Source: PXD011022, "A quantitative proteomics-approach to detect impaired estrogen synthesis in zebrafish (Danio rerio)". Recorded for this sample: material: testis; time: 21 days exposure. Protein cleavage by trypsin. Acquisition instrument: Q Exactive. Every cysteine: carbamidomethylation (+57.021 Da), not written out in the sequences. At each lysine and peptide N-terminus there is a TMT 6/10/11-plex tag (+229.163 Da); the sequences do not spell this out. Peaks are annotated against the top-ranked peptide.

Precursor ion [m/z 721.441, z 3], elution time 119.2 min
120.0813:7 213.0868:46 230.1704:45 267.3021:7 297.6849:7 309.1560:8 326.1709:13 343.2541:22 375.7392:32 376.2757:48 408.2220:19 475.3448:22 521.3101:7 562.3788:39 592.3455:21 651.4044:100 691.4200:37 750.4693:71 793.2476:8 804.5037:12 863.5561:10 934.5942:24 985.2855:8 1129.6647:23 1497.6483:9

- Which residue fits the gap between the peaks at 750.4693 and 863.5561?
  The step is 113.0868; leucine or isoleucine (L/I) has residue mass 113.0841 and matches it.

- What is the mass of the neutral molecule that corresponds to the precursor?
  That works out to 2161.301 Da: (m/z − 1.00728) × 3.

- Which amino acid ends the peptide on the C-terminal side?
  Residue: lysine (K).

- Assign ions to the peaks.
  376.2757: y1 +K; 475.3448: y2 +V; 562.3788: y3 +S; 691.4200: y4 +E; 804.5037: y5 +L; 1129.6647: y8 +PDL; 343.2541: b1 +L; 651.4044: b4 +PPN; 750.4693: b5 +V; 863.5561: b6 +L; 934.5942: b7 +A; 213.0868: internal PD; 309.1560: internal PPN; 326.1709: internal PDL; 408.2220: internal PPNV; 521.3101: internal PPNVL; 592.3455: internal PPNVLA; 230.1704: whole tag

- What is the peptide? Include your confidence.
  LPPNVLAVPDLLESVK
Match probability: 99%
Other contenders: -

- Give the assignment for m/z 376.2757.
  The peak at m/z 376.2757 is the ion y1, which here means the last residue (K), charge 1+.